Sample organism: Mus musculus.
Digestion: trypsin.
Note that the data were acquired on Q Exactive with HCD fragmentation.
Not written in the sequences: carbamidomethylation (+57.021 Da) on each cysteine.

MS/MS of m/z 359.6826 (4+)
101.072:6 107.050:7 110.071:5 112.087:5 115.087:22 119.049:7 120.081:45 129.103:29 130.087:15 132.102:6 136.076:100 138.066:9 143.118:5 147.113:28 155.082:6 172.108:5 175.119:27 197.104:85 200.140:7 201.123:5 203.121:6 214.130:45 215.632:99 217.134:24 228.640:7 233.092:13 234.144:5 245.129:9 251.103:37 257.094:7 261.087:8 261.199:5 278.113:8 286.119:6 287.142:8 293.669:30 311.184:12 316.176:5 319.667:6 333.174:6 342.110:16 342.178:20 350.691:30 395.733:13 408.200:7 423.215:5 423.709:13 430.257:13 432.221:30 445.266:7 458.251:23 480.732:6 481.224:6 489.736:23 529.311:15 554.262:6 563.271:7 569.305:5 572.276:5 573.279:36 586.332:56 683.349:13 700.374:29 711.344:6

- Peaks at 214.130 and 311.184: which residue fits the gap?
  A difference of 97.054 is observed; it matches proline (P), residue mass 97.053.

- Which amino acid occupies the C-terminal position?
  It is lysine (K).

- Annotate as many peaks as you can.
  112.087: imm(R-NH3), 120.081: imm(F), 129.103: y1-H2O, 130.087: y1-NH3, 136.076: imm(Y), 147.113: y1, 155.082: GP internal, 197.104: b2-NH3, 214.130: b2, 217.134: PF-CO internal, 245.129: PF internal, 278.113: YN internal, 287.142: b5++, 293.669: y5++, 311.184: b3, 342.178: y6-NH3++, 350.691: y6++, 408.200: y10+++, 423.215: y7-H2O++, 423.709: y7-NH3++, 430.257: a4, 432.221: y7++, 458.251: b4, 480.732: y8-H2O++, 481.224: y8-NH3++, 489.736: y8++, 529.311: y4, 554.262: y9-H2O++, 563.271: y9++, 569.305: y5-NH3, 572.276: b10-NH3++, 573.279: b5, 586.332: y5, 683.349: y6-NH3, 700.374: y6

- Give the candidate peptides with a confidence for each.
  GRPFDYNGPREK (prob. 99%)

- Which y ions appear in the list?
  y1, y4, y5, y6, y7, y8, y9 and y10.

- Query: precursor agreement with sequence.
  The calculated value is m/z 359.6824, and the resulting error is +0.6 ppm.

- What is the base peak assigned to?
  It is imm(Y) at m/z 136.076: the immonium ion of tyrosine.